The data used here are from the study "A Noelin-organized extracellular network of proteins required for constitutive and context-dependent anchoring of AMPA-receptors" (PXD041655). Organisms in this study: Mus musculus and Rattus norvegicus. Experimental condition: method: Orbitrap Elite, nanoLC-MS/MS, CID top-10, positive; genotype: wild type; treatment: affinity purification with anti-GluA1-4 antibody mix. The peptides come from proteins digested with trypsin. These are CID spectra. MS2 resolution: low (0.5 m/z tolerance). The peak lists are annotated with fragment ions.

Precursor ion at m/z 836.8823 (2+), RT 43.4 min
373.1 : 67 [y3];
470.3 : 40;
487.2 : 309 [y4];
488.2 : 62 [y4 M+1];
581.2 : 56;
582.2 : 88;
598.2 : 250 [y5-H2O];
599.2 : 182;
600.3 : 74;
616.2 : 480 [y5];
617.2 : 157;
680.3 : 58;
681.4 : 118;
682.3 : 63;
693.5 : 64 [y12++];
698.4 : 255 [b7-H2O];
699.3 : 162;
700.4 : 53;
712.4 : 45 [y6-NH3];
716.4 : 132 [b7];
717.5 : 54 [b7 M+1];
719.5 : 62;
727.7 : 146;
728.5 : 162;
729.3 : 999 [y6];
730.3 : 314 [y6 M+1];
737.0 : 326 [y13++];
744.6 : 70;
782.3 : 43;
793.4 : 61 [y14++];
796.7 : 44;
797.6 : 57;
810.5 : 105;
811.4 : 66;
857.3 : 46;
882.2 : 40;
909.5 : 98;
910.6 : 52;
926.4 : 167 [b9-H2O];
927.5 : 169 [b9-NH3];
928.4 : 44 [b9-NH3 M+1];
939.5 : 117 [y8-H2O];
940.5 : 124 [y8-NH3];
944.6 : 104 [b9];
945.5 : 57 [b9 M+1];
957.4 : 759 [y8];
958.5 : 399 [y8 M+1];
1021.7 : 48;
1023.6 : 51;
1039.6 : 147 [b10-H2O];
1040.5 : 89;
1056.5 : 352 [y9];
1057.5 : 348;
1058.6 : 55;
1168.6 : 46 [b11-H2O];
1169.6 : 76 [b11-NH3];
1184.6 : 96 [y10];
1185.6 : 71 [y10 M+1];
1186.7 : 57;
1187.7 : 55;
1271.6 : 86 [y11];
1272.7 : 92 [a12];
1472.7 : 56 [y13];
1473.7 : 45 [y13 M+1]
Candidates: {"SISNSQVEVLENC(cam)GH": "secure, 99%"}
Elemental formula: C67H109N21O27S
Explained intensity: 70%
Species: Mus musculus
Observed mass: 1671.750 Da
Peptide ends: one end was not made by the enzyme
Residues whose order the peaks leave open: E8-V9, C13-H15